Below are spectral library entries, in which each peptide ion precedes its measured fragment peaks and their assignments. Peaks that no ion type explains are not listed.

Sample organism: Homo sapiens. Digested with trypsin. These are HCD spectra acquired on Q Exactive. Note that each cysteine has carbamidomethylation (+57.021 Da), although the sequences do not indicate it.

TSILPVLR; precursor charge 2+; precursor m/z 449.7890
• 484.322 — 100 [y4]
• 597.406 — 45 [y5]
• 175.118 — 36 [y1]
• 284.160 — 36 [b3-H2O]
• 161.091 — 33 [a2]
• 710.489 — 28 [y6]
• 189.086 — 27 [b2]
• 199.179 — 20 [int(IL-CO)]
• 173.128 — 14 [int(SI-CO)]
• 197.128 — 12 [int(PV)]
• 302.169 — 10 [b3]
• 467.296 — 8 [y4-NH3]
• 242.664 — 8 [y4++]
• 227.173 — 7 [int(IL)]
• 171.075 — 7 [b2-H2O]
• 797.516 — 7 [y7]
• 201.123 — 7 [int(SI)]
• 169.132 — 6 [int(PV-CO)]
• 112.087 — 4 [Imm-R-NH3]
• 158.092 — 4 [y1-NH3]
• 387.271 — 4 [y3]
• 271.176 — 4 [y2-NH3]
Assignment confidence: 0.99

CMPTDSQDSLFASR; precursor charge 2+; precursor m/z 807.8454
• 1323.609 — 100 [y12]
• 264.082 — 62 [a2]
• 133.042 — 48 [a1]
• 662.309 — 47 [y12++]
• 1010.479 — 39 [y9]
• 1226.548 — 38 [y11]
• 1125.507 — 33 [y10]
• 292.076 — 33 [b2]
• 680.364 — 32 [y6]
• 795.392 — 31 [y7]
• 171.112 — 31 [int(PT-CO)]
• 199.107 — 26 [int(PT)]
• 314.133 — 22 [int(PTD)]
• 175.118 — 18 [y1]
• 296.123 — 17 [int(PTD-H2O)]
• 120.080 — 14 [Imm-F]
• 333.183 — 14 [y3]
• 1305.611 — 12 [y12-H2O]
• 593.340 — 11 [y5]
• 480.258 — 11 [y4]
Assignment confidence: 0.99